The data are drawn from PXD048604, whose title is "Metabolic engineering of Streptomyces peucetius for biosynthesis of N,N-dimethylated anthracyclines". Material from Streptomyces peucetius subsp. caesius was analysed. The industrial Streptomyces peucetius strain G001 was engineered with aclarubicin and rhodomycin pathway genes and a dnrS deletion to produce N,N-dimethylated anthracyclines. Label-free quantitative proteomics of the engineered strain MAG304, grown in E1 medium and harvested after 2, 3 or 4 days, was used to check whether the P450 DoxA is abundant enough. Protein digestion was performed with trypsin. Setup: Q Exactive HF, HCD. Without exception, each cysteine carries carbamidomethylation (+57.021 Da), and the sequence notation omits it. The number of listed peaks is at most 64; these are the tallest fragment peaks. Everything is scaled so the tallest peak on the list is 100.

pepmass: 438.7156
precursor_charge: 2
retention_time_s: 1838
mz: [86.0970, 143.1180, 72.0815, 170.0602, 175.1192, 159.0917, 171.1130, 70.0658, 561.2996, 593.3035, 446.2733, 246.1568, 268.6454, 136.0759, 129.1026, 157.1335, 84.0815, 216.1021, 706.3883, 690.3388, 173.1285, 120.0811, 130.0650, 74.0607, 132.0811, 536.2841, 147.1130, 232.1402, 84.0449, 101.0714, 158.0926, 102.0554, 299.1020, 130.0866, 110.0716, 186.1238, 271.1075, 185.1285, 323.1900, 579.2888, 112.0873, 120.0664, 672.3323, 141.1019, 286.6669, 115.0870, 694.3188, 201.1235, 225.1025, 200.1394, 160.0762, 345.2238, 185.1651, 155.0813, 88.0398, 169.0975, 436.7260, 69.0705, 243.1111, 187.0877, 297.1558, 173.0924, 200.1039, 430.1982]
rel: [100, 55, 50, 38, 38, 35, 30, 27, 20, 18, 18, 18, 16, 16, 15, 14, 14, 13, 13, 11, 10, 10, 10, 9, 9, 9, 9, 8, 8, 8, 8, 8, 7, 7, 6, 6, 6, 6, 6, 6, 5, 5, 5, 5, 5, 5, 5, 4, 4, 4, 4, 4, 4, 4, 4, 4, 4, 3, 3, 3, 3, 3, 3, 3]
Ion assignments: imm. T at 74.06; imm. E-H2O at 84.04; imm. L/I at 86.10; imm. D at 88.04; imm. E at 102.06; imm. R-NH3 at 112.09; y1-NH3 at 158.09; imm. W at 159.09; y1 at 175.12; y2 at 232.14; y3 at 345.22; parent-NH3++ at 430.20; y4 at 446.27; y5 at 561.30; y6-H2O at 672.33; y6 at 690.34
Potential peptides: {"WEDTLGR": "99%"}
Modified residues: none | Elemental formula: C38H57N11O13 | Error: +3.3 ppm | Matched intensity: 35% | Measured neutral mass: 875.417 Da | Order not fixed by the main ion series: none